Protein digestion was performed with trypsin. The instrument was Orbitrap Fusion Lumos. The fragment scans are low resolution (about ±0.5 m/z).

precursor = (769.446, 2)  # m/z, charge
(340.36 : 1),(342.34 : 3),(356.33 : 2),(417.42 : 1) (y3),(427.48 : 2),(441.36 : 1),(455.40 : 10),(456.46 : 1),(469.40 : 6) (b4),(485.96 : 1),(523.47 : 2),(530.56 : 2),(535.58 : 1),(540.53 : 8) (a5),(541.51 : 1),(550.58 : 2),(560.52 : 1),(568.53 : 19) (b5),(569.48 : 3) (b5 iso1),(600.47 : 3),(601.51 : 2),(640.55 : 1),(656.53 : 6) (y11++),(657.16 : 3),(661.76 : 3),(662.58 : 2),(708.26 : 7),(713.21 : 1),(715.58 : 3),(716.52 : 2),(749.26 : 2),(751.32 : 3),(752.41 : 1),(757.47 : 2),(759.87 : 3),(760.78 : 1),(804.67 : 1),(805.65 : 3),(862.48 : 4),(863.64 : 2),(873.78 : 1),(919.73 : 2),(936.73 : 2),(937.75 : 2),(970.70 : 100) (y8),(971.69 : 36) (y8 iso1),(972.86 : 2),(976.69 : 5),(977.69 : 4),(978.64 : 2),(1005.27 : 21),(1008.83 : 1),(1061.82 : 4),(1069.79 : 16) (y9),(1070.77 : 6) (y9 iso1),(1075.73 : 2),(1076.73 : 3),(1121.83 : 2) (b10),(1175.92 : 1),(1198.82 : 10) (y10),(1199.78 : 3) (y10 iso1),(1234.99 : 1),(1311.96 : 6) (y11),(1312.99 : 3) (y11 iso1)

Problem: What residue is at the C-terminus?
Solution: Residue: arginine (R).

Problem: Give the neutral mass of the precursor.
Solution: The m/z less the proton mass (1.00728), all multiplied by 2, is 1536.877 Da.

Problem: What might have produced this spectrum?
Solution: {"ILLEVPEDVLIER": "99%"}

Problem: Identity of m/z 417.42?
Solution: mz=417.42; ion=y3; description=the last 3 residues (IER), charge 1+

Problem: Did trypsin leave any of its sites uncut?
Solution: None present.

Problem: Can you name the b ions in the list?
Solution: b4, b5 and b10.